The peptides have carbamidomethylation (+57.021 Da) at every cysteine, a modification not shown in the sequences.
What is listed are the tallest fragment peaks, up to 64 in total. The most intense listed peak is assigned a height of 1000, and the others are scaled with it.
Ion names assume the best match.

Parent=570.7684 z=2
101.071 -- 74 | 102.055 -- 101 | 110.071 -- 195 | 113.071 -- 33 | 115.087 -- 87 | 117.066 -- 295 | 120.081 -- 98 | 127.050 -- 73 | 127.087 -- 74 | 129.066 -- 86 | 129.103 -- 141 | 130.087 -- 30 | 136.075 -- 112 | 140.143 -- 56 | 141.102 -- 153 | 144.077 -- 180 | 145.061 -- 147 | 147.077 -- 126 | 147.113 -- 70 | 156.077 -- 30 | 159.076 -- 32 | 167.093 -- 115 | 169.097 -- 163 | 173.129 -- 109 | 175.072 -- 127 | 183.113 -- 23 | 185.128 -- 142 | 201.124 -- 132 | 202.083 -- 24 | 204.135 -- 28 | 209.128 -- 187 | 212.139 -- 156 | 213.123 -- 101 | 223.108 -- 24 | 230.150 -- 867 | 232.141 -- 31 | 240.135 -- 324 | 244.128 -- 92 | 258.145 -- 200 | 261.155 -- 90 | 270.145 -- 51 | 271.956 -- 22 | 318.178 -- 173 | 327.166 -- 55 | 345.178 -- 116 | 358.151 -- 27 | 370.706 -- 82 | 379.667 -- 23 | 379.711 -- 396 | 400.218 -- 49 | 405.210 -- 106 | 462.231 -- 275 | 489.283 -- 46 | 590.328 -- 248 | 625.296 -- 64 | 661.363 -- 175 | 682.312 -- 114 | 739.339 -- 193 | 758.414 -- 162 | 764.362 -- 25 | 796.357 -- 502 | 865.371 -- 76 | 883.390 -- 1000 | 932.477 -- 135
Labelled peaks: 147.113 y1 | 204.135 y2 | 261.155 y3 | 318.178 y4 | 405.210 y5 | 462.231 y6 | 625.296 y7 | 682.312 y8 | 739.339 y9 | 796.357 y10 | 883.390 y11 | 145.061 b2 | 258.145 b3 | 345.178 b4 | 129.103 y1-H2O | 130.087 y1-NH3 | 244.128 y3-NH3 | 865.371 y11-H2O | 127.050 b2-H2O | 240.135 b3-H2O | 327.166 b4-H2O | 117.066 a2 | 230.150 a3 | 173.129 internal SI-CO | 183.113 internal SI-H2O | 201.124 internal SI | 202.083 internal SGG | 136.075 imm. Y
Suggested sequence: GSISGGGYGSGGGK 0.99
Mods: none; Error: +1.3 ppm; Intensity explained: 59%; Bonds covered: 12 of 13; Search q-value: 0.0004; Source protein: Keratin, type II cytoskeletal 2 epidermal (KRT2, P35908); Specificity: one end was not made by the enzyme; Stretches of unproven order: G1-S2

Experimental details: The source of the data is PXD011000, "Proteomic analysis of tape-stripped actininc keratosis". Biological source: Homo sapiens. Proteins were proteolysed with trypsin. Spectra from Q Exactive, fragmentation method HCD.